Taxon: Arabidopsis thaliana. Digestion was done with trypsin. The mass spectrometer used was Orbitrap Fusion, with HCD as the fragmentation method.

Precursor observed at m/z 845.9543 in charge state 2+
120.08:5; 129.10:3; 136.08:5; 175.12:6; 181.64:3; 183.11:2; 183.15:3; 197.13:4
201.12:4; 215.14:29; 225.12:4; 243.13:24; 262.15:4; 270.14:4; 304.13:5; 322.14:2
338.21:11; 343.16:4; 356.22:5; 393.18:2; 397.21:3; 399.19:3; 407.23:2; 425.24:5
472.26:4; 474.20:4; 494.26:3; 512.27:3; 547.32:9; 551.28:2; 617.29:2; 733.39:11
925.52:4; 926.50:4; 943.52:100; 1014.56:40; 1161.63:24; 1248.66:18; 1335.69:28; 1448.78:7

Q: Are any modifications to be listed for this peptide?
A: No modification to report.

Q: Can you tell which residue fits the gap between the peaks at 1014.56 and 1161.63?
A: A gap of 147.07 fits phenylalanine (F), residue mass 147.07.

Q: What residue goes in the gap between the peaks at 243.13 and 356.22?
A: The peaks are 113.09 apart, matching leucine or isoleucine (L/I) with residue mass 113.08.

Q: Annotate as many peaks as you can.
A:
175.12,y1
262.15,y2
547.32,y5
733.39,y7
943.52,y9
472.26,y9(2+)
1014.56,y10
1161.63,y11
1248.66,y12
1335.69,y13
1448.78,y14
243.13,b2
356.22,b3
925.52,y9-H2O
926.50,y9-NH3
225.12,b2-H2O
338.21,b3-H2O
425.24,b4-H2O
512.27,b5-H2O
215.14,a2
183.11,LS-H2O internal
201.12,LS internal
304.13,SSF-H2O internal
322.14,SSF internal
393.18,SSFA internal
397.21,PLGE internal
120.08,immonium F

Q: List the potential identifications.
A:
- EILSSFAPLGEATISR (confidence 0.99)

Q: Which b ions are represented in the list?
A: b2 and b3.

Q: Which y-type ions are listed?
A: y1, y2, y5, y7, y9, y10, y11, y12, y13 and y14.